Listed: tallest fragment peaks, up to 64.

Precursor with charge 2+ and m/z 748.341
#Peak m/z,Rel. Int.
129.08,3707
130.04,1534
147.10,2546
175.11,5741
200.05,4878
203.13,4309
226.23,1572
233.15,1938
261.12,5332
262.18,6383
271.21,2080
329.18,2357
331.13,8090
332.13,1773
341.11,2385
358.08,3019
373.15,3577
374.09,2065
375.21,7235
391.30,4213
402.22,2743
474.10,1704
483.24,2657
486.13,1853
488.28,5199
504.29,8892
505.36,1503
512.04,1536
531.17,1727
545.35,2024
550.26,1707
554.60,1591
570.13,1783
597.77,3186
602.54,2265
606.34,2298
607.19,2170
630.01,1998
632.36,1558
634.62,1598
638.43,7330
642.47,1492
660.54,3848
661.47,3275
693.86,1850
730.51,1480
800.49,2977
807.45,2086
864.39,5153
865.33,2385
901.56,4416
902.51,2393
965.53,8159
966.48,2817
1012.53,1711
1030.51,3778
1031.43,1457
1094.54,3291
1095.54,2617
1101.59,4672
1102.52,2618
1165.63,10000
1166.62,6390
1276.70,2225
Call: MAQAETGM[+15.9949]GVIEDK (99%)
Mods: oxidation on M8
Molecular formula: C60H102N16O24S2
Theoretical neutral mass: 1494.6694 Da
Matched intensity: 49%
Cleavages seen: 11 of 13
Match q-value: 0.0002
Protein's organism: Ruminiclostridium cellulolyticum
Neutral mass: 1494.667 Da
Explained peaks: 147.10 y1 | 262.18 y2 | 391.30 y3 | 504.29 y4 | 660.54 y6 | 807.45 y7 | 864.39 y8 | 965.53 y9 | 483.24 y9 2+ | 1094.54 y10 | 1165.63 y11 | 203.13 b2 | 331.13 b3 | 402.22 b4 | 531.17 b5 | 632.36 b6 | 129.08 y1-H2O | 642.47 y6-H2O | 1276.70 y12-NH3 | 175.11 a2 | 505.36 y4 iso1 | 865.33 y8 iso1 | 966.48 y9 iso1 | 1095.54 y10 iso1 | 1166.62 y11 iso1

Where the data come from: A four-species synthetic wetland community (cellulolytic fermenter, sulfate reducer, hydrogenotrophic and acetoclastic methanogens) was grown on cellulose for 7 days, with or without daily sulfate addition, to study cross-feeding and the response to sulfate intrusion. Experimental condition: organism: Ruminiclostridium cellulolyticum + Desulfovibrio vulgaris + Methanospirillum hungatei + Methanosaeta concilii; strain: H10 + Hildenborough + JF-1 + GP6; material: cells (quad-culture cell pellet); medium: modified VM medium with 10 g/L cellulose. The peptides result from digestion with trypsin. Spectra from LTQ Orbitrap Elite, fragmentation method HCD. Low-resolution MS/MS; allow 0.5 m/z on fragment masses.